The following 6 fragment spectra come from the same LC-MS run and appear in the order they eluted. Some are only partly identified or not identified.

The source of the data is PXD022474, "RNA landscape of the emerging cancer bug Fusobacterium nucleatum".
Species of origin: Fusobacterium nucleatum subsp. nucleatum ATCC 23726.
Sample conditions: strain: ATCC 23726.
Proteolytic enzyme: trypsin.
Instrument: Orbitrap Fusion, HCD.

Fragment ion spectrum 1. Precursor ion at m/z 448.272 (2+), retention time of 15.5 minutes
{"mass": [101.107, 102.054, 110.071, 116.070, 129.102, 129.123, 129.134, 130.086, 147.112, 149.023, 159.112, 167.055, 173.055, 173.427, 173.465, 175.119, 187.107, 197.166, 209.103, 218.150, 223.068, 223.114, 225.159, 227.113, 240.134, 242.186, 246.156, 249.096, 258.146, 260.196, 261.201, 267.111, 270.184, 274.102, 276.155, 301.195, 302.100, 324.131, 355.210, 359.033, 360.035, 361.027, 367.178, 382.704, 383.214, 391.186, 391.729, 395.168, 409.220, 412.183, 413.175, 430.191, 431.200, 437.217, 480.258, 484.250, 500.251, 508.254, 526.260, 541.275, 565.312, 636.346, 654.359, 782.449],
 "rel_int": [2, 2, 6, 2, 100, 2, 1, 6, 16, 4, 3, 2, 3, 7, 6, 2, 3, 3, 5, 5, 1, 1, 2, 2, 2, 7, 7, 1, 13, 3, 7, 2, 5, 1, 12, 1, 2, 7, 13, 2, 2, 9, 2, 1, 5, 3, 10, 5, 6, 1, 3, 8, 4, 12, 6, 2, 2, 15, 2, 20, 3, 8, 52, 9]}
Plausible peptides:
* IKLGEHAK (very strong, 99%)
Peak labels: 129.102 (y(1)-H2O+), 654.359 (y(6)+), 541.275 (y(5)+), 147.112 (y(1)+), 355.210 (y(3)+), 437.217 (LGEH internal), 391.729 (y(7)++), 782.449 (y(7)+), 636.346 (y(6)-H2O+), 324.131 (GEH internal), 242.186 (b(2)+), 110.071 (Imm-H), 130.086 (y(1)-NH3+), 383.214 (y(7)-NH3++), 395.168 (GEHA internal), 218.150 (y(2)+), 225.159 (b(2)-NH3+), 484.250 (y(4)+), 101.107 (Imm-K), 102.054 (Imm-E)

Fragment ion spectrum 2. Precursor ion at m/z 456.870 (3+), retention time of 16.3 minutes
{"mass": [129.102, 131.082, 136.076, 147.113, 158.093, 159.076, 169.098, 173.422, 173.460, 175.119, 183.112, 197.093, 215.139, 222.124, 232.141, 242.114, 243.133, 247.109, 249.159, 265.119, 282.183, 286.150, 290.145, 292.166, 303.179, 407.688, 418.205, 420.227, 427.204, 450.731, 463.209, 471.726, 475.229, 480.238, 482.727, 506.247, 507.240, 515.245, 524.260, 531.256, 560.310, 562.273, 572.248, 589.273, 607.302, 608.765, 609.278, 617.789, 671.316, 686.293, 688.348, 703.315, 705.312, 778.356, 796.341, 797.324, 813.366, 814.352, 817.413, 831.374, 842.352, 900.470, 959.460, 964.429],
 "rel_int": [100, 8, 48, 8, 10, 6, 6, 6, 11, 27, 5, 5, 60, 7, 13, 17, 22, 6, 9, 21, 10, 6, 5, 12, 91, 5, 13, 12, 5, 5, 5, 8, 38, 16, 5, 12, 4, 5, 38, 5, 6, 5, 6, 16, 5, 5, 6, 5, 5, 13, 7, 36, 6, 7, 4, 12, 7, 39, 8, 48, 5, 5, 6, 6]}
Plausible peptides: no reliable match
Several fragments fit a peptide of similar m/z: LEYKQNNGDAGR/3 at m/z 455.56, with 175.119 (y(1)+), 232.141 (y(2)+), 243.133 (b(2)+), 303.179 (y(3)+), 418.205 (y(4)+), 475.229 (y(5)+), 589.273 (y(6)+), 703.315 (y(7)+), 831.374 (y(8)+), 959.460 (y(9)+)

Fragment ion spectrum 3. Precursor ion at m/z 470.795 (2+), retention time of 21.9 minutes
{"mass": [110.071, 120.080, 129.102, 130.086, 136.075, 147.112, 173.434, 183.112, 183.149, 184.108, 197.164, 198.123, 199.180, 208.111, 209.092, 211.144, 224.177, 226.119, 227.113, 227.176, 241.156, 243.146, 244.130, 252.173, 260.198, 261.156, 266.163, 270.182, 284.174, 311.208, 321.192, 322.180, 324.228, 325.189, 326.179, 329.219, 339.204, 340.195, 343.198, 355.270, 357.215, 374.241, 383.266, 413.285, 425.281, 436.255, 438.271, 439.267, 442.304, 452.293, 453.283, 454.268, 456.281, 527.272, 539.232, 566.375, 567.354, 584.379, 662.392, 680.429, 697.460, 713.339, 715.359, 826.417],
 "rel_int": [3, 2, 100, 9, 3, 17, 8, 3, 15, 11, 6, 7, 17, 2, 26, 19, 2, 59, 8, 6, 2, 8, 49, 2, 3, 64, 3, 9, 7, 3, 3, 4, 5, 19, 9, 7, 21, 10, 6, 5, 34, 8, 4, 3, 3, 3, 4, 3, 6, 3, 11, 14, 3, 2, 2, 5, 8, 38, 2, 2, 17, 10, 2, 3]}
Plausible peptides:
* DKIIPINK (weak, 45%)
* DKIIPLNK (weak, 45%)
* something else (very weak, 10%)
These differ only by I and L, which have the same mass.
Peak labels under the best match: 129.102 (y(1)-H2O+), 261.156 (y(2)+), 226.119 (b(2)-H2O+), 244.130 (b(2)+), 584.379 (y(5)+), 357.215 (b(3)+), 339.204 (b(3)-H2O+), 211.144 (IP internal), 325.189 (PIN internal), 147.112 (y(1)+), 199.180 (II-CO internal), 697.460 (y(6)+), 183.149 (IP-CO internal), 454.268 (y(4)-NH3+), 453.283 (y(4)-H2O+), 130.086 (y(1)-NH3+), 567.354 (b(5)+), 374.241 (y(3)+), 243.146 (y(2)-H2O+), 329.219 (a(3)+), 284.174 (b(5)++), 227.176 (II internal), 324.228 (IIP internal), 355.270 (KII internal), 438.271 (IPIN internal), 413.285 (y(7)++), 452.293 (b(4)-H2O+), 680.429 (b(6)+)

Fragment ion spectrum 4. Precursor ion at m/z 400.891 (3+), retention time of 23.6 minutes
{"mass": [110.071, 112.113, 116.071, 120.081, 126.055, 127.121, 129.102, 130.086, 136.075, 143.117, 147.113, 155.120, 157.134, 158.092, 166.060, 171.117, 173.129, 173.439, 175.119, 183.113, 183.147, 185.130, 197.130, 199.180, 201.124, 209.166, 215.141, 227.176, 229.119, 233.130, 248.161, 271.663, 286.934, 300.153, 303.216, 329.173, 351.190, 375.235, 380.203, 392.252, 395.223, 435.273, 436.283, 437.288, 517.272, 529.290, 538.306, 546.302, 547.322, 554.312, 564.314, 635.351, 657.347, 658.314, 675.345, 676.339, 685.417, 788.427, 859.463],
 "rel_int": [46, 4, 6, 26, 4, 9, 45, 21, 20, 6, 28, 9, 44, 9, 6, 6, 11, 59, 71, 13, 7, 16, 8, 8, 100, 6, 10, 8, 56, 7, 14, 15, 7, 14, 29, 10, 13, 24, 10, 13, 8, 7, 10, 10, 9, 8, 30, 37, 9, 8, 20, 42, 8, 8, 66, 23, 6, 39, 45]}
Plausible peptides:
* IDLAIENEKR (very strong, 99%)
Peak labels: 201.124 (a(2)+), 175.119 (y(1)+), 675.345 (y(5)+), 229.119 (b(2)+), 859.463 (y(7)+), 788.427 (y(6)+), 546.302 (y(4)+), 303.216 (y(2)+), 329.173 (y(5)-H2O++), 158.092 (y(1)-NH3+), 658.314 (y(5)-NH3+), 395.223 (precursor-NH3+++)

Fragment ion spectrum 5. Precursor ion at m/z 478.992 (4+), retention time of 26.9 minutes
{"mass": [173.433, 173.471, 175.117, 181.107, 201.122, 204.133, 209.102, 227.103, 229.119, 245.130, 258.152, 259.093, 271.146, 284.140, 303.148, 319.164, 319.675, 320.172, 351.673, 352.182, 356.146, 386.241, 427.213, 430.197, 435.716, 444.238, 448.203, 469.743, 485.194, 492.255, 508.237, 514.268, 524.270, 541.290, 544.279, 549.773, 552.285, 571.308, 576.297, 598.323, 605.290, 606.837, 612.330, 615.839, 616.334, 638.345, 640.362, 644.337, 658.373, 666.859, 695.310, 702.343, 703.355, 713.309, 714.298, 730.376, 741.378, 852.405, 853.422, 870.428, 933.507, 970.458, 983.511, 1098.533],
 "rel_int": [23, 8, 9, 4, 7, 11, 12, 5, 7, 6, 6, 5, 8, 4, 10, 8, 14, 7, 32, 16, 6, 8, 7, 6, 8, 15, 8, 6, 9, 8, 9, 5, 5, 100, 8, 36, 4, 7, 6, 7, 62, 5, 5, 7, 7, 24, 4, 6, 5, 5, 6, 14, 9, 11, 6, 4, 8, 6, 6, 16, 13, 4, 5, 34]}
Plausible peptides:
* KKEPEEEIDIPPWM[Oxidation]R (very strong, 99%)
Peak labels: 541.290 (y(4)-CH4SO+), 605.290 (y(4)+), 549.773 (b(9)++), 1098.533 (b(9)+), 351.673 (y(5)++), 638.345 (y(5)-CH4SO+), 870.428 (b(7)+), 444.238 (y(3)-CH4SO+), 702.343 (y(5)+), 319.675 (y(5)-CH4SO++), 303.148 (y(4)++), 508.237 (y(3)+), 175.117 (y(1)+), 703.355 (b(12)++), 435.716 (b(7)++), 386.241 (b(3)+), 741.378 (b(6)+), 492.255 (b(8)++), 852.405 (b(7)-H2O+), 356.146 (EPE internal), 612.330 (b(5)+), 983.511 (b(8)+)

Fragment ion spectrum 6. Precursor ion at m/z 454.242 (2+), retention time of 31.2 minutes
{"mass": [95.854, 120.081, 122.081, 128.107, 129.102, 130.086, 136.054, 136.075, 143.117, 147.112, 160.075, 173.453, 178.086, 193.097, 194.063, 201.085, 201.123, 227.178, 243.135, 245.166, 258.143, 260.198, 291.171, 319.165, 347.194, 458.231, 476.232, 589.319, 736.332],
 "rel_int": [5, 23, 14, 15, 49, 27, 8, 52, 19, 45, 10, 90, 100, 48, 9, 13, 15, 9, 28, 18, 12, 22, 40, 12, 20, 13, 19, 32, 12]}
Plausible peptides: unidentified